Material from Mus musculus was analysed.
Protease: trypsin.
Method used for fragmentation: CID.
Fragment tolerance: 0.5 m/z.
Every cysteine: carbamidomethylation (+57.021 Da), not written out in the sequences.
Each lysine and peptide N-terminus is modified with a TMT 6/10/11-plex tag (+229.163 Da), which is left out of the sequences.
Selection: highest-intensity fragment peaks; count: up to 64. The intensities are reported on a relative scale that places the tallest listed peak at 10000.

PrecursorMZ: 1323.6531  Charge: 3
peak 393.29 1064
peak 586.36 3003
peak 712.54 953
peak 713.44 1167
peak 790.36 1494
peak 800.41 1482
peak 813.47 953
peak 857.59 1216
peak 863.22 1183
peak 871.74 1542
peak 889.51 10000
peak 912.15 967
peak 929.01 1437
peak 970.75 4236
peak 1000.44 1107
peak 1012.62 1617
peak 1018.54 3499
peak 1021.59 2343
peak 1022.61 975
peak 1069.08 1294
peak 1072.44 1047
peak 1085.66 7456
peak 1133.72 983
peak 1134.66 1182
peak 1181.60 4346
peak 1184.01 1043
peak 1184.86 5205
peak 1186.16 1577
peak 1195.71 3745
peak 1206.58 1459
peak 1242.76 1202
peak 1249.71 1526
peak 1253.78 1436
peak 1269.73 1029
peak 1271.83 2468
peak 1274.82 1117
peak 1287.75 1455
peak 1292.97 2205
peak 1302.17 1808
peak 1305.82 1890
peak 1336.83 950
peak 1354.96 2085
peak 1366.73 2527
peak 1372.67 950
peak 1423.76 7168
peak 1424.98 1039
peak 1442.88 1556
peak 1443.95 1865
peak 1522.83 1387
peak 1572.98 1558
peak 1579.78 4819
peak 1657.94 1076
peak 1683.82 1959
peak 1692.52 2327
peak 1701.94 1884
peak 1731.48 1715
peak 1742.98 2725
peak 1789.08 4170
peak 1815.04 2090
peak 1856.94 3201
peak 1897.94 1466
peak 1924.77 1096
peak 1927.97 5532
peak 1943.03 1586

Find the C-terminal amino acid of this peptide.
R, that is, arginine.

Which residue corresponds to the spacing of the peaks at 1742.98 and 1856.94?
The step is 113.96; asparagine (N) has residue mass 114.04 and matches it.

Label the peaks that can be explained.
393.29 y3, 586.36 b3, 712.54 y12++, 857.59 b6, 889.51 y7, 929.01 y16++, 970.75 b7, 1012.62 b17-H2O++, 1018.54 y8, 1021.59 b17++, 1069.08 y19-H2O++, 1085.66 b8, 1134.66 y20++, 1181.60 y9, 1184.86 b9, 1195.71 b20++, 1253.78 b10-H2O, 1271.83 b10, 1302.17 b23++, 1366.73 y11, 1423.76 y12, 1442.88 y26++, 1443.95 b12, 1522.83 y13, 1572.98 b13, 1579.78 y14, 1657.94 b29++, 1692.52 y31++, 1701.94 b14, 1731.48 b30++, 1742.98 y15, 1789.08 b31++, 1815.04 b15, 1856.94 y16, 1897.94 b33++, 1927.97 y17, 1943.03 b16

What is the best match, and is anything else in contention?
1. IQDLTGLDVSTAEELQVANYGVGGQYEPHFDFAR, confident, 99%